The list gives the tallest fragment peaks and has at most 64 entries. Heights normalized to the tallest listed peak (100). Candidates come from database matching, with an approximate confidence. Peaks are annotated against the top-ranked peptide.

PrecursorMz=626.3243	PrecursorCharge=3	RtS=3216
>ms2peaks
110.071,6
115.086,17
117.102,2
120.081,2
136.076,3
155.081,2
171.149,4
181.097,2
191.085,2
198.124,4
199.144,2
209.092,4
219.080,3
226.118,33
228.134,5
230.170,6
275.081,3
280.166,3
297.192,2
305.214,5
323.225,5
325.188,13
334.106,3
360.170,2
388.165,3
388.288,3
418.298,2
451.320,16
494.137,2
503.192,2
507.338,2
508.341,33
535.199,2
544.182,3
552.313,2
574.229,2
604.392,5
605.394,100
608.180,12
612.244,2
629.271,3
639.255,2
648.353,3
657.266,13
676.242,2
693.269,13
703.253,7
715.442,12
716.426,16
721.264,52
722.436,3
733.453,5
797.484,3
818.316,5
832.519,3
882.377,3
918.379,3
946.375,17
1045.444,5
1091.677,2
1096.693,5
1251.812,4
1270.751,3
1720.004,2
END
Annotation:
- 155.081: b2-CH4SO
- 171.149: VV-CO internal
- 191.085: a2
- 198.124: PQ-CO internal
- 199.144: VV internal
- 219.080: b2
- 226.118: PQ internal
- 228.134: QV internal
- 275.081: C(cam)GG internal
- 305.214: tag ion
- 325.188: PQV internal
- 334.106: b3
- 388.165: C(cam)GGL internal
- 451.320: y1
- 494.137: b4
- 508.341: y2
- 544.182: b6-CH4SO
- 552.313: PQVVQ internal
- 605.394: y3
- 608.180: b6
- 657.266: b7-CH4SO
- 693.269: a7
- 703.253: b7-H2O
- 715.442: y4-H2O
- 716.426: y4-NH3
- 721.264: b7
- 733.453: y4
- 818.316: b8
- 832.519: y5
- 882.377: b9-CH4SO
- 918.379: a9
- 946.375: b9
- 1045.444: b10
Candidate sequences:
1) M(ox)ADC(cam)GGLPQVVQPGK(tmtpro) - 99%
Formula: C73[13C]7H134N20[15N]2O25S2; Explained intensity: 79%; Observed mass: 1875.951 Da

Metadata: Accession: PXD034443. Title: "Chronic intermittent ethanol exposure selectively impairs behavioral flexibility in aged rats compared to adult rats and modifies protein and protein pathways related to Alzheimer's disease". The sample was taken from Rattus norvegicus. Experimental condition: material: hippocampus; time: young adult (8 weeks old at start); tmt mix: ethanol gavage and water gavage rats; fraction: 18. Digestion of the proteins employed trypsin. MS instrument: Q Exactive HF.